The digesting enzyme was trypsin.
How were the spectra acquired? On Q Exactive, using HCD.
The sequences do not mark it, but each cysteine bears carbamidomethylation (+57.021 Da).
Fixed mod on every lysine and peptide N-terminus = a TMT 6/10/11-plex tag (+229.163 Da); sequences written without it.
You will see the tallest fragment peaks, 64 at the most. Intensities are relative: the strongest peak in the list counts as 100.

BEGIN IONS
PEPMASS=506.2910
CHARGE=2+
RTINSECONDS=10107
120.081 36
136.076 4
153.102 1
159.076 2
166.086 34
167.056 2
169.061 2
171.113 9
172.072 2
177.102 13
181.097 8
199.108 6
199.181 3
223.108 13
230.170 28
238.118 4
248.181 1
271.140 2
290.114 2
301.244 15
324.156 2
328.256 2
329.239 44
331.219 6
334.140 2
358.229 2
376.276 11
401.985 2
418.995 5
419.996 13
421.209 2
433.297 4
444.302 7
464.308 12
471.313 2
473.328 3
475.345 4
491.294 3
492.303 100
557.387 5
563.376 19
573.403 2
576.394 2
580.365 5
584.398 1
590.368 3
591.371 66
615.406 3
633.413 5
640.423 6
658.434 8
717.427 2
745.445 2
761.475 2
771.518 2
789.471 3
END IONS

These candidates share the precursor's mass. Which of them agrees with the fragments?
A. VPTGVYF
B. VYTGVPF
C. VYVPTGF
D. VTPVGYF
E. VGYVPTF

Best fit: C
b and y ion matches: 2 for A, 3 for B, 8 for C, 2 for D and 3 for E.

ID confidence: 0.98
Annotation: 166.086 y1 | 223.108 y2 | 324.156 y3 | 421.209 y4 | 329.239 b1 | 492.303 b2 | 591.371 b3 | 789.471 b5 | 301.244 a1 | 464.308 a2 | 563.376 a3 | 761.475 a5 | 159.076 int TG | 171.113 int PT-CO | 181.097 int PT-H2O | 199.108 int PT | 120.081 F immonium | 136.076 Y immonium | 230.170 whole tag